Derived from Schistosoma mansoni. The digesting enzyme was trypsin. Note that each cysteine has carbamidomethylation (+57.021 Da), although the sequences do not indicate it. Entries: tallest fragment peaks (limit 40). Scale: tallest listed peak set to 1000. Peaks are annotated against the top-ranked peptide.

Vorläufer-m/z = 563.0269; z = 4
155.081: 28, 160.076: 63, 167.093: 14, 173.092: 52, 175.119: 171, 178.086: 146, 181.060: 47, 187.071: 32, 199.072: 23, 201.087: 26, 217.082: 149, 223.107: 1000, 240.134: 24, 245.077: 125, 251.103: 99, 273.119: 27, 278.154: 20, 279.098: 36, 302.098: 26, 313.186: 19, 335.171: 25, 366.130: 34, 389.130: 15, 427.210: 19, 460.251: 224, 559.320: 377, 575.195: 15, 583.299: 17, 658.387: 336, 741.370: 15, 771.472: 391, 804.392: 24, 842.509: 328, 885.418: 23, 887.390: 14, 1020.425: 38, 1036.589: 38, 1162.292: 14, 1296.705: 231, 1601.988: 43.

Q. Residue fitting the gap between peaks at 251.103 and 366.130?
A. Here the gap is 115.027, a match for aspartate (D) with its residue mass of 115.027.

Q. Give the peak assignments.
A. 175.12 y1, 460.25 y4, 559.32 y5, 658.39 y6, 771.47 y7, 842.51 y8, 1036.59 y10, 1296.71 y12, 251.10 b2, 366.13 b3, 273.12 y2-NH3, 223.11 a2, 187.07 EG internal, 217.08 DE-CO internal, 245.08 DE internal, 279.10 YD internal, 302.10 DEG internal, 389.13 DEGS internal

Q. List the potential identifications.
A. SYDEGSGEKPYGHALVVGIDR (99%)

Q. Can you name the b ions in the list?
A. b2 and b3.

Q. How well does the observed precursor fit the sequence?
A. With a calculated m/z of 563.0263, the error comes to +1.1 ppm.

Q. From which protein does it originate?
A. Large ribosomal subunit protein eL27 (G4VF81), residues 35 to 55.

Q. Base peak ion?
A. The peak at m/z 223.107 comes from a2, that is, the first 2 residues (SY), charge 1+, minus CO.